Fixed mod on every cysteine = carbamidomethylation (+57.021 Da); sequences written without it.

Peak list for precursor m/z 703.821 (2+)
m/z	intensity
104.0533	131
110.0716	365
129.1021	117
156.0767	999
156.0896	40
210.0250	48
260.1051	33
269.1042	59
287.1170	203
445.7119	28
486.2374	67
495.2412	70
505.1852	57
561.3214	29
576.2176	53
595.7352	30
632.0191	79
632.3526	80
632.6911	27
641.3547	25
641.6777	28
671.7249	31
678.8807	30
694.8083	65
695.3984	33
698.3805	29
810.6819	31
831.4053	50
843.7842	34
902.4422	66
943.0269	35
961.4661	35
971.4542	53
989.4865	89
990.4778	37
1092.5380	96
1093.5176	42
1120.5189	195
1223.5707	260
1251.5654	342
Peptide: VCQRSTVASMMH
Posterior probability: 99%
Molecular formula: C55H95N19O18S3
Theoretical neutral mass: 1405.6265 Da
Matched intensity: 77%
Cleavages seen: 6 of 11
Observed mass: 1405.627 Da
Specificity: one end was not made by the enzyme
Order taken from the database: V1-C2, Q3-V7
Fragment matches:
104.0533	131	immonium M
110.0716	365	immonium H
129.1021	117	?
156.0767	999	y_1
156.0896	40	?
210.0250	48	?
260.1051	33	b_2
269.1042	59	y_2-H2O
287.1170	203	y_2
445.7119	28	?
486.2374	67	b_9-H2O(2+)
495.2412	70	b_9(2+)
505.1852	57	y_4
561.3214	29	?
576.2176	53	y_5
595.7352	30	?
632.0191	79	?
632.3526	80	?
632.6911	27	?
641.3547	25	?
641.6777	28	?
671.7249	31	?
678.8807	30	?
694.8083	65	prec-H2O(2+)
695.3984	33	?
698.3805	29	?
810.6819	31	?
831.4053	50	b_7
843.7842	34	?
902.4422	66	b_8
943.0269	35	?
961.4661	35	?
971.4542	53	b_9-H2O
989.4865	89	b_9
990.4778	37	?
1092.5380	96	?
1093.5176	42	?
1120.5189	195	b_10
1223.5707	260	a_11
1251.5654	342	b_11

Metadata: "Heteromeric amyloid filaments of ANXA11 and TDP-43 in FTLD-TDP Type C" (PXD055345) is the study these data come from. Derived from Homo sapiens. Experimental condition: material: prefrontal cortex, sarkosyl-insoluble filament extract; clinical group: FTLD-TDP type C; extract: sarkosyl-insoluble, chymotrypsin digest; fraction: 4. Peptides were generated by digestion with chymotrypsin. The instrument in this experiment was Q Exactive Plus; ions were fragmented by HCD.